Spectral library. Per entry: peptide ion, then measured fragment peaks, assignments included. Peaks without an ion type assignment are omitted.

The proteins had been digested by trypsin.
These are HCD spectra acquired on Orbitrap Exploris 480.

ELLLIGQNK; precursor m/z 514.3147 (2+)
101.071 / 9.1 "immonium Q"
102.056 / 10.1 "a1"
129.103 / 33.5 "y1-H2O"
130.087 / 7.0 "y1-NH3"
215.140 / 89.3 "a2"
225.125 / 17.6 "b2-H2O"
243.136 / 63.4 "b2"
244.133 / 9.4 "y2-NH3"
261.159 / 35.9 "y2"
338.209 / 30.0 "b3-H2O"
356.221 / 30.8 "b3"
389.219 / 8.2 "y3"
446.237 / 94.3 "y4"
451.293 / 10.7 "b4-H2O"
559.323 / 100.0 "y5"
672.408 / 78.8 "y6"
785.493 / 48.4 "y7"
Estimated probability: 99%